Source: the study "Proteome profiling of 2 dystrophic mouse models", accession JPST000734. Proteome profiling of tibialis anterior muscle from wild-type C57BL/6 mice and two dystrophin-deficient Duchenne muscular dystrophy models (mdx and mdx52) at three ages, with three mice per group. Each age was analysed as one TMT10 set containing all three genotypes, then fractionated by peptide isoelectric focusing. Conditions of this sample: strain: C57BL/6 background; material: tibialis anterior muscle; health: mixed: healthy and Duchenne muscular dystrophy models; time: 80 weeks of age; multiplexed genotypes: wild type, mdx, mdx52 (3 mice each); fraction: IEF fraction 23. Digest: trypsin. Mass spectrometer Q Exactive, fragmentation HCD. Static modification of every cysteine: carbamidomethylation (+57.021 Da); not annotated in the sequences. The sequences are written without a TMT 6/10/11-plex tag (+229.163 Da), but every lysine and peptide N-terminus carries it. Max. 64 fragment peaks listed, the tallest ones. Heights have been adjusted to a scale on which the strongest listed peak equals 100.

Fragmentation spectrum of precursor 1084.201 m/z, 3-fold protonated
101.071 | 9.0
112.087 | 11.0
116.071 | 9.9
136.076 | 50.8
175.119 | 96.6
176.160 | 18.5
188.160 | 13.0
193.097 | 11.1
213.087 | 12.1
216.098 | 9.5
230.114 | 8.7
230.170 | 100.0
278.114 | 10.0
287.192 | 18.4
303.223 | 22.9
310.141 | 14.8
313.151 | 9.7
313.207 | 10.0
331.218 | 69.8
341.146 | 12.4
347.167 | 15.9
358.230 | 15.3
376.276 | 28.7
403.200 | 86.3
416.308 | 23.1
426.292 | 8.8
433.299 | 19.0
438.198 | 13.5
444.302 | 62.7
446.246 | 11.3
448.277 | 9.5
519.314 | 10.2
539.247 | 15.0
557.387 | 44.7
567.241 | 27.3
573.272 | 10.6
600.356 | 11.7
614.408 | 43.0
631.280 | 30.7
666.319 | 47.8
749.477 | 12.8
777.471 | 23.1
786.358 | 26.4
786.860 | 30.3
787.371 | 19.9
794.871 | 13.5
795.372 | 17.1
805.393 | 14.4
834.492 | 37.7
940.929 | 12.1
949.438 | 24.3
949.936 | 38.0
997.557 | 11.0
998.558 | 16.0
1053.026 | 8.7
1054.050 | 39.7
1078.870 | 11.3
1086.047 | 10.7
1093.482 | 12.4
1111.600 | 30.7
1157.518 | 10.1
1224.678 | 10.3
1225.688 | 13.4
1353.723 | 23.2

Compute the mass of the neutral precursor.
3249.581 Da; that is (m/z − 1.00728) times 3.

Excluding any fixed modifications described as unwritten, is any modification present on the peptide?
No.

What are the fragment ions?
- 101.07: Q immonium
- 112.09: R-NH3 immonium
- 136.08: Y immonium
- 175.12: y(1)
- 213.09: internal PD
- 216.10: internal SQ
- 230.17: intact tag
- 278.11: internal YN
- 303.22: a(1)
- 310.14: internal PPD
- 313.15: internal PSQ
- 331.22: b(1)
- 341.15: internal PDQ
- 347.17: y(3)
- 403.20: y(7) 2+
- 416.31: a(2)
- 426.29: b(2)-H2O
- 438.20: internal PPDQ
- 444.30: b(2)
- 557.39: b(3)
- 567.24: internal PPDQE
- 573.27: y(5)-NH3
- 614.41: b(4)
- 666.32: y(12) 2+
- 749.48: a(5)
- 777.47: b(5)
- 786.36: y(14)-NH3 2+
- 786.86: y(14)-NH3 2+ iso1
- 794.87: y(14) 2+
- 795.37: y(14) 2+ iso1
- 805.39: y(7)
- 834.49: b(6)
- 940.93: y(17)-NH3 2+
- 949.44: y(17) 2+
- 949.94: y(17) 2+ iso1
- 997.56: b(7)
- 1111.60: b(8)
- 1224.68: b(9)
- 1225.69: b(9) iso1
- 1353.72: b(10)

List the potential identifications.
#1 TLLGYGYNIEPPDQEPSQVDSQSRGDR (0.99)